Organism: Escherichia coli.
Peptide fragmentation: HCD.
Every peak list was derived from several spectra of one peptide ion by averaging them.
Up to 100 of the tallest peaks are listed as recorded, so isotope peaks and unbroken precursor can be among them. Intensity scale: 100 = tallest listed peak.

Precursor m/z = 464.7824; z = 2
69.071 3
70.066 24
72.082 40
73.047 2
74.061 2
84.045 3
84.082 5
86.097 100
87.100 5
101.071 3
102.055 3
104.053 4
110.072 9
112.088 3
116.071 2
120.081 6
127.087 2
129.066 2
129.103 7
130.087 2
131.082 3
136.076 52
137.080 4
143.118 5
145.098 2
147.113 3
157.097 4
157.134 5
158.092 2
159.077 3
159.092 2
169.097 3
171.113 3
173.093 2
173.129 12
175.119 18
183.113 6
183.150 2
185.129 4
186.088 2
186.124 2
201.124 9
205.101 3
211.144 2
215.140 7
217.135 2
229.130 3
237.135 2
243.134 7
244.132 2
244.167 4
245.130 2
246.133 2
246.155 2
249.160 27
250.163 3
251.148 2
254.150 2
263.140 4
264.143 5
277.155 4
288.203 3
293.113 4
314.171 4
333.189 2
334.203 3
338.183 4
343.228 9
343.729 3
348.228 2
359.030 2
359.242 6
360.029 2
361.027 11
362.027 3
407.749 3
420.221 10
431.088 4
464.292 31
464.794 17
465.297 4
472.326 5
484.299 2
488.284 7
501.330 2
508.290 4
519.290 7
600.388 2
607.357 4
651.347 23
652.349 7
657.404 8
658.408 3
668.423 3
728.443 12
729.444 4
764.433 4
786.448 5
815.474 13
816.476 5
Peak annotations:
  84.045 Q-NH3 immonium
  86.097 L/I immonium
  87.100 L/I immonium 13C
  101.071 Q immonium
  112.088 R-NH3 immonium
  173.129 a2
  183.113 b2-H2O
  201.124 b2
  244.167 a3
  254.150 b3-H2O
  288.203 y2
  472.326 y4
  600.388 y5
  657.404 y6
  658.408 y6 13C
  728.443 y7
  729.444 y7 13C
  815.474 y8
  816.476 y8 13C
Best candidate: ISAGQAIRI
Estimated confidence: 0.99
PTMs: none
Molecular formula: C40H73N13O12
Calculated monoisotopic mass: 927.5502 Da
Intensity explained: 28%
Bond coverage: 6 of 8
Protein: Protein-glutamate methylesterase/protein-glutamine glutaminase (cheB, P07330)
Species: Escherichia coli
Stretches of unproven order: A6-I7, R8-I9